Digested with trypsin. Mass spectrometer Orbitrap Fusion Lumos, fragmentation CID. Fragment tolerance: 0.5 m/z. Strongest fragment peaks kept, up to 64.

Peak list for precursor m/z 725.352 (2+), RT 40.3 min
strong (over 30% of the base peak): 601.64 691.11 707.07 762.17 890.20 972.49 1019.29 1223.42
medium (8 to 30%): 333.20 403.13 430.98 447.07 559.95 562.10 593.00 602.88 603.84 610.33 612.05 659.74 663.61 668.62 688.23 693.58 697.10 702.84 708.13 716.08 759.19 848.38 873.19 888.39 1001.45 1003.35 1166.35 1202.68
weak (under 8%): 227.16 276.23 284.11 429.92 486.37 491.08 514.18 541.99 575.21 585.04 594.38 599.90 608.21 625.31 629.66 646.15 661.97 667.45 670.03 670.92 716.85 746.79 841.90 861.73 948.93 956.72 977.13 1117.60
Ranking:
#1 ILGFEQAEDNGTR, near certain
Mods: none
Molecular formula: C61H96N18O23
Explained intensity: 48%
Precursor neutral mass: 1448.689 Da
Order not shown by the fragments: G11-R13
Peak labels:
  227.16 b2
  284.11 b3
  333.20 y3
  403.13 a4
  430.98 b4
  447.07 y4
  562.10 y5
  612.05 y11^2
  659.74 y12-H2O^2
  668.62 y12^2
  688.23 b6
  691.11 y6
  716.08 prec-H2O^2
  759.19 b7
  762.17 y7
  873.19 y8-NH3
  888.39 b8
  890.20 y8
  1003.35 b9
  1019.29 y9
  1166.35 y10
  1223.42 y11